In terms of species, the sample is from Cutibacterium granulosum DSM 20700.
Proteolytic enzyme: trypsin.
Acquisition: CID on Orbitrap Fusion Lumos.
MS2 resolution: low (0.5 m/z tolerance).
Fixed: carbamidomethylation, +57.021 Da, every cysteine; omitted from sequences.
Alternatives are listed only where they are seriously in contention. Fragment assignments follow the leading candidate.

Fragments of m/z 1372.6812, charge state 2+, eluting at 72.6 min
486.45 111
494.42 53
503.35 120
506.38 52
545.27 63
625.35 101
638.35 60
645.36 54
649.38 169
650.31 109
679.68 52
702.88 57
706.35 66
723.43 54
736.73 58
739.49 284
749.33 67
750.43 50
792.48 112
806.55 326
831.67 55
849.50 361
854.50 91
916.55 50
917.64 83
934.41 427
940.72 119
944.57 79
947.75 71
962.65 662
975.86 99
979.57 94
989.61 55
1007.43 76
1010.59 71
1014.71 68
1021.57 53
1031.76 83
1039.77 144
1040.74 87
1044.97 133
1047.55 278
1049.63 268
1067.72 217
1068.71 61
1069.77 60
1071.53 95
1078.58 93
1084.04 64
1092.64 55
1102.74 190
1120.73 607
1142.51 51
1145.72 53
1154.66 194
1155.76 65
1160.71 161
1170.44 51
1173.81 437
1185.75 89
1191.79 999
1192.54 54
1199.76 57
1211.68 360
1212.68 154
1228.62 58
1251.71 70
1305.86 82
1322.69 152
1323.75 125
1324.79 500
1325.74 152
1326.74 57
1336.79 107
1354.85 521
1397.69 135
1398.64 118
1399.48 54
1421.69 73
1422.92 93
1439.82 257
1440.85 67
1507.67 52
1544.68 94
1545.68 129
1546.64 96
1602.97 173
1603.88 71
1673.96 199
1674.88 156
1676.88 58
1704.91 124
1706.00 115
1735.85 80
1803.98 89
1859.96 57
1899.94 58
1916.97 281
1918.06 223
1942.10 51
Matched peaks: 503.35 y5, 739.49 y7 +HV, 854.50 y8 +D, 1010.59 y10 +GV, 1067.72 y11 +G, 1154.66 y12 +S, 1211.68 y13 +G, 1324.79 y14 +I, 1439.82 y15 +D, 1602.97 y16 +Y, 1673.96 y17 +A, 1859.96 y18 +W, 1916.97 y19 +G, 1044.97 y21 2+ +GD, 486.45 b4, 1071.53 b10, 1142.51 b11 +A, 1305.86 b12 +Y, 1049.63 y11-H2O, 1899.94 y19-NH3, 638.35 b6-H2O, 1068.71 y11 13C, 1155.76 y12 13C, 1212.68 y13 13C, 1325.74 y14 13C, 1440.85 y15 13C, 1603.88 y16 13C, 1674.88 y17 13C, 1918.06 y19 13C
Best hit: SVWIIGGDGWAYDIGSGGVDHVLASGR
How sure: 99%
Alternative assignments: n/a
Chemical formula: C123H182N34O38; Calculated mass: 2743.3354 Da; Share of listed intensity explained: 32%; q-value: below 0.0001; Measured neutral mass: 2743.348 Da; Order taken from the database: S1-I4, I5-G6, G7-D8, G18-V19, H21-V22, L23-R27